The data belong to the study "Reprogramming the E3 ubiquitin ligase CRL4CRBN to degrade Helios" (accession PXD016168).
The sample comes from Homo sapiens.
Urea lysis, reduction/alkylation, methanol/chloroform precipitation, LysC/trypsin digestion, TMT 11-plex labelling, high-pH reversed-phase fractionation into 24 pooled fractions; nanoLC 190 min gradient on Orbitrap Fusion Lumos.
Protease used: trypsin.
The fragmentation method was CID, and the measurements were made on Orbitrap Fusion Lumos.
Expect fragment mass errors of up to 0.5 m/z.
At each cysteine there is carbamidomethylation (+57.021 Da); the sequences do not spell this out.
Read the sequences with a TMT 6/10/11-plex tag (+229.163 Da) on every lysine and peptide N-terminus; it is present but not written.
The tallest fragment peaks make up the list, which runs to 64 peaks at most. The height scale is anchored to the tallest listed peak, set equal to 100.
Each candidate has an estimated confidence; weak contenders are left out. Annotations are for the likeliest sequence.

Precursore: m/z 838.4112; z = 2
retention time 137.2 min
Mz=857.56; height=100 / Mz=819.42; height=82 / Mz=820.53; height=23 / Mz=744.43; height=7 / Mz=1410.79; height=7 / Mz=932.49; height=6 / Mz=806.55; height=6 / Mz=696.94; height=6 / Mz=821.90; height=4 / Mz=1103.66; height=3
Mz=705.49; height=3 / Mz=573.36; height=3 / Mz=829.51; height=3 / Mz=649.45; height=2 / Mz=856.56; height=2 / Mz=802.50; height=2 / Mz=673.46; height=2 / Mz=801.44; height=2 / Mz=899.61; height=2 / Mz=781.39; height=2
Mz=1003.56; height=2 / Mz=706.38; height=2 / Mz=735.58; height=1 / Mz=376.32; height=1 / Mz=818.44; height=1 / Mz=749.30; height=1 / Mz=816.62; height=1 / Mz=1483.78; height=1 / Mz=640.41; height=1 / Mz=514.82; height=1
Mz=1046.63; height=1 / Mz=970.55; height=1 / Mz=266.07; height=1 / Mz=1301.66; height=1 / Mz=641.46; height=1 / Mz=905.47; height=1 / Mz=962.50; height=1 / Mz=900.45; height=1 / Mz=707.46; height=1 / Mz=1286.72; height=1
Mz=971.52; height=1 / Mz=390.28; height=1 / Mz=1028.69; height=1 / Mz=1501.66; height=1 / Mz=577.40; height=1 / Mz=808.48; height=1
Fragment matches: 819.42 -> y7, 932.49 -> y8 +I, 744.43 -> b4, 857.56 -> b5 +I, 1410.79 -> b10, 820.53 -> y7 isotope
Proposed peptides:
- CPWAIPQNTISC (prob. 0.90)
PTMs: only the fixed ones; Molecular formula: C70[13C]4H115N18[15N]O21S2; Intensity explained: 75%; Bonds covered: 3 of 11; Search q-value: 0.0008; Source protein: Serine/threonine-protein kinase RIO3 (RIOK3, O14730); Location: 22-33; Taxon: Homo sapiens; Neutral mass: 1674.808 Da; Cleavage: one end was not made by the enzyme